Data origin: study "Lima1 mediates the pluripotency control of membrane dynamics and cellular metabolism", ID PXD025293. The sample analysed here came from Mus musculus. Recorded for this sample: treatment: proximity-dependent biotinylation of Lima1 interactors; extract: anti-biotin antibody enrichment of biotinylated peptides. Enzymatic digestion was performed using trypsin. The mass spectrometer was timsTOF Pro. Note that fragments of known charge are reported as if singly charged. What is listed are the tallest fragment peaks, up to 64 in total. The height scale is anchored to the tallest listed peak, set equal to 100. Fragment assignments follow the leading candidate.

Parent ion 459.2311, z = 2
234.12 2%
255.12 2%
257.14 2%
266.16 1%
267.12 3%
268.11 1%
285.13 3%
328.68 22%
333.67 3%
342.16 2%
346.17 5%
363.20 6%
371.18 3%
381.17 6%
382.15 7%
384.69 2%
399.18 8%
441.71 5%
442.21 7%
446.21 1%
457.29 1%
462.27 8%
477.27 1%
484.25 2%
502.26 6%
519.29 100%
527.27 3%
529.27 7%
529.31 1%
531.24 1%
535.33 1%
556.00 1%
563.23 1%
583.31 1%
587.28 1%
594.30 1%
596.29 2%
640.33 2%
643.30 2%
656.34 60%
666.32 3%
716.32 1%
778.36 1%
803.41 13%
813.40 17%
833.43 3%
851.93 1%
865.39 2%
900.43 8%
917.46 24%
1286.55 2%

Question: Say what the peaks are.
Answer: y3 = 363.20, y4 = 462.27, y5 = 519.29, y6 = 656.34, y6^2+ = 328.68, y7 = 803.41, b3 = 399.18, y3-NH3 = 346.17, y5-NH3 = 502.26, b3-H2O = 381.17, b3-NH3 = 382.15, a2 = 234.12, a3 = 371.18, parent = 917.46, internal-FH-CO = 257.14, internal-FH = 285.13, internal-FHG = 342.16

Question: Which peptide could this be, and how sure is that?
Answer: NFHGVSTR
P(correct): 0.99

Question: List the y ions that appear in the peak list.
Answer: y3, y4, y5, y6 and y7.

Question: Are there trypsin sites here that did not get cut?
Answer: None.

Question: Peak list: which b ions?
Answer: b3.

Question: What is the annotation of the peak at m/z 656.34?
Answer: m/z 656.34: y6, the last 6 residues (HGVSTR), charge 1+.